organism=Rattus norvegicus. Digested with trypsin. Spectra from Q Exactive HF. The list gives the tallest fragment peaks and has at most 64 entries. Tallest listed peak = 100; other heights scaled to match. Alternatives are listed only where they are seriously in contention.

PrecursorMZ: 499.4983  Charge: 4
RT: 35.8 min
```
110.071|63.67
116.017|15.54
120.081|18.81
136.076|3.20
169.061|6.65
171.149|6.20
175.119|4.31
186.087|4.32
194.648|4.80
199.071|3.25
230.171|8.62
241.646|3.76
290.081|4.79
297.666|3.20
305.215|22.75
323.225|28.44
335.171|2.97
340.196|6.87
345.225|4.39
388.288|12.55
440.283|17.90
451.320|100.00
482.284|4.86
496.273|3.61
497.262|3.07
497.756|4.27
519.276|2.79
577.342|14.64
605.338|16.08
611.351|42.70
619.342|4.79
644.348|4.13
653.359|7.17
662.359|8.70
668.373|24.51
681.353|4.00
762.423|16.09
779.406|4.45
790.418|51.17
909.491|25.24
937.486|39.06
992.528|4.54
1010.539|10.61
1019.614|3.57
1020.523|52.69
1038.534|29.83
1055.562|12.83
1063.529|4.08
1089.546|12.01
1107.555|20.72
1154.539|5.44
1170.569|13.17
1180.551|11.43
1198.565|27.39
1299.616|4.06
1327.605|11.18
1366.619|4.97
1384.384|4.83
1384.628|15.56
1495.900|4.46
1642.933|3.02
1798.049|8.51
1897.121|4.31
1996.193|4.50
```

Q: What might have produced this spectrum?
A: (+304.21)-HYGQFTC(+57.02)EGC(+57.02)K(+304.21) - very strong

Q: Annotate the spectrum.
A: 110.071 imm. H, 120.081 imm. F, 136.076 imm. Y, 186.087 int. GQ, 290.081 int. C(+57.02)E, 297.666 y2-NH3²⁺, 305.215 whole tag, 451.320 y1, 577.342 a2, 605.338 b2, 611.351 y2, 644.348 b3-H2O, 662.359 b3, 668.373 y3, 762.423 a4, 779.406 y4-H2O, 790.418 b4, 909.491 a5, 937.486 b5, 1010.539 a6, 1020.523 b6-H2O, 1038.534 b6, 1170.569 a7, 1180.551 b7-H2O, 1198.565 b7, 1299.616 a8, 1327.605 b8, 1366.619 b9-H2O, 1384.628 b9

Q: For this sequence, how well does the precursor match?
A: The theoretical m/z is 499.4982, which gives an error of +0.3 ppm.

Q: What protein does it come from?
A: COUP transcription factor 2 (Nr2f2, O09018), residues 90 to 100; the same sequence is also encoded elsewhere (other genes: 1).